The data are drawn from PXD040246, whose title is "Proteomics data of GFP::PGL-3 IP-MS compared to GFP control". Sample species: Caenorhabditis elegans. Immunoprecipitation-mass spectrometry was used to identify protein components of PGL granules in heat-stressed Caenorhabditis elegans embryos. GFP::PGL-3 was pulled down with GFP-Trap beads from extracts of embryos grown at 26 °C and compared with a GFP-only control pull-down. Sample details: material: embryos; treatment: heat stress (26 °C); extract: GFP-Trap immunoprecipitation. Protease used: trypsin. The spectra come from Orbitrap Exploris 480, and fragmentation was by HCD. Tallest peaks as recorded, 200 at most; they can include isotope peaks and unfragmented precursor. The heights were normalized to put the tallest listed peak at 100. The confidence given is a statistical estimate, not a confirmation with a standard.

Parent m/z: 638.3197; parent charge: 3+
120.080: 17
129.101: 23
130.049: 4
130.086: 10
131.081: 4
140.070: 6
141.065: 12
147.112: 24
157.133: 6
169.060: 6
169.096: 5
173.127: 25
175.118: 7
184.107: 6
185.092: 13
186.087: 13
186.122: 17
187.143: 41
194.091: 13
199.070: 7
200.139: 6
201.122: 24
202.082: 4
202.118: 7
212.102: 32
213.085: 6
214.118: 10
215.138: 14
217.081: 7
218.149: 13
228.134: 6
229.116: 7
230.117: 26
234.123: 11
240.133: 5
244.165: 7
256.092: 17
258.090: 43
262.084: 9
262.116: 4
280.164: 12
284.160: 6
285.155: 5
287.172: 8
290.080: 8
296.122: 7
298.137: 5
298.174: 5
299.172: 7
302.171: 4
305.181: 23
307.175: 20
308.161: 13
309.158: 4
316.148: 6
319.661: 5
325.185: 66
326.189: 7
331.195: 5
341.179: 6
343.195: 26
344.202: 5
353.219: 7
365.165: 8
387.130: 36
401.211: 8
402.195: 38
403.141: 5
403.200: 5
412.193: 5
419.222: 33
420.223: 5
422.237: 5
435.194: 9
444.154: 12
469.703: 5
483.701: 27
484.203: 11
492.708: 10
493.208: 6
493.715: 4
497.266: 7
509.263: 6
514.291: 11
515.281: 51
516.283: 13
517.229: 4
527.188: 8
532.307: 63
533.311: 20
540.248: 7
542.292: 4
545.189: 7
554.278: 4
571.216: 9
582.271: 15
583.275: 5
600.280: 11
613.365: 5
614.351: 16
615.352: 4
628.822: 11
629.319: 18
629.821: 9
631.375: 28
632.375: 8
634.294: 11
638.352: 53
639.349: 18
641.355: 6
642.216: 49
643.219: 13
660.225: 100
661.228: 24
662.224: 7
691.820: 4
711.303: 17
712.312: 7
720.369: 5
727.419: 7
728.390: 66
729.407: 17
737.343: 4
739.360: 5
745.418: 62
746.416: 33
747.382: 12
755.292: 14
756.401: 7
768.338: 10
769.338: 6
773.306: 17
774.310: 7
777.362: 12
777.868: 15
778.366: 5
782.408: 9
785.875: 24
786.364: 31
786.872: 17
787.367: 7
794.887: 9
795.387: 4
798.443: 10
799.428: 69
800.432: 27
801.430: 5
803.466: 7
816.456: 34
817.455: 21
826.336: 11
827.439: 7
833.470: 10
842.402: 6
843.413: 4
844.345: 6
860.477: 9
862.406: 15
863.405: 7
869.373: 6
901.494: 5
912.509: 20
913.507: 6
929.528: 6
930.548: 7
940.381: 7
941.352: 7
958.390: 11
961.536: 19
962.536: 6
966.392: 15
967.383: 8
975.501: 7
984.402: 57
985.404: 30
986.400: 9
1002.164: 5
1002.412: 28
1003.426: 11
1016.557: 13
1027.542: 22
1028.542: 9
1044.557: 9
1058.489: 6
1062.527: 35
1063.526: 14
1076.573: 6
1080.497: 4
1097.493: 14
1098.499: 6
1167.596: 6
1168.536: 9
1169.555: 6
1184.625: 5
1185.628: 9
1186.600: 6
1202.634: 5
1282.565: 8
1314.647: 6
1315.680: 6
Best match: none found
Observed mass: 1911.937 Da